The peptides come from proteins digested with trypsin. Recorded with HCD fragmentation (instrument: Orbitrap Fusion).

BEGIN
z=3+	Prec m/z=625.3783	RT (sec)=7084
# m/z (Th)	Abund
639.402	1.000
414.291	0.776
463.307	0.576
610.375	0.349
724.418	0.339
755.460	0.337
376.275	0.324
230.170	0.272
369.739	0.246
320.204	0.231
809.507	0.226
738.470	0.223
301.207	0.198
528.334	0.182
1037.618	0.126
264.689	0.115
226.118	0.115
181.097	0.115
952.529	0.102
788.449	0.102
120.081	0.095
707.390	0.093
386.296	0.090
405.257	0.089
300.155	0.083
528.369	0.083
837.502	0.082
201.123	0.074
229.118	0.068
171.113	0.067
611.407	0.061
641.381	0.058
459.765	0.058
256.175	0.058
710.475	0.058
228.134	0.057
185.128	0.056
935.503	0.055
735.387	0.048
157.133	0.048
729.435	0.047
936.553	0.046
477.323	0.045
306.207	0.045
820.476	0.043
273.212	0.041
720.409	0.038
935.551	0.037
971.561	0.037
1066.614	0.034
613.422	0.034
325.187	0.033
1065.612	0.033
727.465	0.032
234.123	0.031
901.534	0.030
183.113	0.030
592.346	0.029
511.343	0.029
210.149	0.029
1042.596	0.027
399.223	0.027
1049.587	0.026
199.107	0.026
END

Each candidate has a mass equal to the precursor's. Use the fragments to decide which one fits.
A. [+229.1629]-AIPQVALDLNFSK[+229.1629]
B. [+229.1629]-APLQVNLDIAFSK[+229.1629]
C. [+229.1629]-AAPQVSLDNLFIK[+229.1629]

A, sequence [+229.1629]-AIPQVALDLNFSK[+229.1629].

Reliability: 99%
Matched peaks:
120.08 F immonium
157.13 internal AL-CO
171.11 internal VA
185.13 internal AL
201.12 internal LD-CO
226.12 internal PQ
228.13 internal QV
229.12 internal LD
230.17 intact tag
273.21 a1
300.16 internal ALD
301.21 b1
325.19 internal PQV
376.28 y1
386.30 a2
399.22 internal VALD
414.29 b2
463.31 y2
511.34 b3
610.38 y3
611.41 a4
639.40 b4
707.39 y4-NH3
710.48 a5
724.42 y4
738.47 b5
809.51 b6
820.48 y5-NH3
837.50 y5
935.50 y6-NH3
952.53 y6
1037.62 b8
1065.61 y7
1066.61 y7 13C